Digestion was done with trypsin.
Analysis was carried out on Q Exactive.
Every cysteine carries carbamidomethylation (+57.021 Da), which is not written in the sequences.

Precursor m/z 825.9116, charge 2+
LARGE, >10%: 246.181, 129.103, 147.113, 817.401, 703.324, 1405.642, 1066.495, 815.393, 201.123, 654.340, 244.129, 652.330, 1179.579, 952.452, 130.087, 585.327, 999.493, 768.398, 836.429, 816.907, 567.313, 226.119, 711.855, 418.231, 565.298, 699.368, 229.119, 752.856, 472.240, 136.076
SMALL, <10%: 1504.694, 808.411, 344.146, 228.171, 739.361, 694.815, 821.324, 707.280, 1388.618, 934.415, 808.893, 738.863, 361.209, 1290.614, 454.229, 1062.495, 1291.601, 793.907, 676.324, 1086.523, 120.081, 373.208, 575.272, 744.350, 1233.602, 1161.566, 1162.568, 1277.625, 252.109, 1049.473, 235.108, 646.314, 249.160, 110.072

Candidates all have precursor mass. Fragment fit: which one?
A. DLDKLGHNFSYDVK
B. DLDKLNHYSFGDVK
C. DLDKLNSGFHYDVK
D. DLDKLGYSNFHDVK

DLDKLNHYSFGDVK, choice B. Compare the matched b and y ions: 17 for A, 27 for B, 20 for C and 17 for D.

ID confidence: confident
Labelled peaks:
110.072: Imm-H
120.081: Imm-F
129.103: y1-H2O
130.087: y1-NH3
136.076: Imm-Y
147.113: y1
201.123: a2
228.171: y2-H2O
229.119: b2
235.108: internal-SF
244.129: internal-DK
246.181: y2
252.109: internal-NH
344.146: b3
361.209: y3
418.231: y4
454.229: b4-H2O
472.240: b4
565.298: y5
567.313: b5-H2O
585.327: b5
652.330: y6
654.340: y11(2+)
694.815: b12-NH3(2+)
699.368: b6
703.324: b12(2+)
711.855: y12(2+)
744.350: b13-NH3(2+)
752.856: b13(2+)
768.398: y13(2+)
815.393: y7
816.907: precursor-H2O(2+)
817.401: precursor-NH3(2+)
836.429: b7
952.452: y8
999.493: b8
1049.473: y9-NH3
1066.495: y9
1086.523: b9
1161.566: y10-H2O
1162.568: y10-H2O+i
1179.579: y10
1233.602: b10
1290.614: b11
1388.618: b12-NH3
1405.642: b12
1504.694: b13